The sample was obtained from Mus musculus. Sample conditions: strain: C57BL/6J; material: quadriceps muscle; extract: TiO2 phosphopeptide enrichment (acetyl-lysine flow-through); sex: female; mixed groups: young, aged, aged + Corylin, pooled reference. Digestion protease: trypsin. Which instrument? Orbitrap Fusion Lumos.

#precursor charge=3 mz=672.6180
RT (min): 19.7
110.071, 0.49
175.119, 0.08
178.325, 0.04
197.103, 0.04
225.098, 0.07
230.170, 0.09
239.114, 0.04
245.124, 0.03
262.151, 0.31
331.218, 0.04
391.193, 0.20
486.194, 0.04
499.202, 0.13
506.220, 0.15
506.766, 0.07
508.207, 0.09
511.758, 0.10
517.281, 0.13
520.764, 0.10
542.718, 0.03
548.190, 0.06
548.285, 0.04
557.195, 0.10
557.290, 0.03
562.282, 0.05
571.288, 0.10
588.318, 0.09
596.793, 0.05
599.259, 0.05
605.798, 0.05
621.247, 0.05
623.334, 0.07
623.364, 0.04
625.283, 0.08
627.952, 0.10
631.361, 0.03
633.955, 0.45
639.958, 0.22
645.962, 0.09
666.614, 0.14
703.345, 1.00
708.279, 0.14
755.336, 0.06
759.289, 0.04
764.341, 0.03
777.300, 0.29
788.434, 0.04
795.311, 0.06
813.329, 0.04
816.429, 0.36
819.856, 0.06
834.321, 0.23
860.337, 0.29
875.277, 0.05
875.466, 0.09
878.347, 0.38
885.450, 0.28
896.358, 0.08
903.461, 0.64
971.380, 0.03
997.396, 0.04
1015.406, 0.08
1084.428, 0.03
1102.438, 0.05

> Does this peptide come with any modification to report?
Yes. Present: a TMT 6/10/11-plex tag on the N-terminus and phosphorylation on S10.

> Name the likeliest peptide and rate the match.
[TMT6plex]-TGEADLSHTS[Phospho]SDDESR
ID confidence: 90%
Not ruled out: [TMT6plex]-TGEADLSHT[Phospho]SSDDESR (10%)
The doubt is over which residue is modified.

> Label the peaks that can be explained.
110.071 is Imm-H, 175.119 is y1, 197.103 is SH-CO internal, 225.098 is SH internal, 230.170 is cleaved tag, 239.114 is HT internal, 245.124 is y2-NH3, 262.151 is y2, 331.218 is b1, 391.193 is y3, 506.220 is y4, 508.207 is y9-H3PO4^2, 511.758 is b8-H2O^2, 517.281 is b3, 520.764 is b8^2, 548.190 is y9-H2O^2, 557.195 is y9^2, 562.282 is b9-H2O^2, 571.288 is b9^2, 588.318 is b4, 605.798 is b10-H3PO4^2, 621.247 is y5, 639.958 is precursor-H3PO4^3, 666.614 is precursor-H2O^3, 703.345 is b5, 708.279 is y6, 764.341 is b13-H3PO4^2, 777.300 is y7-H3PO4, 788.434 is a6, 813.329 is b13^2, 816.429 is b6, 875.277 is y7, 875.466 is a7, 878.347 is y8-H3PO4, 885.450 is b7-H2O, 903.461 is b7, 1015.406 is y9-H3PO4, 1102.438 is y10-H3PO4

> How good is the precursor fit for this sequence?
Since the calculated m/z is 672.6179, the error works out to +0.1 ppm.

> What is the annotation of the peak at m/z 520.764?
For m/z 520.764, the assignment is b8^2: the first 8 residues (TGEADLSH), charge 2+.

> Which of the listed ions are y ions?
y1, y2, y3, y4, y5, y6, y7 and y9.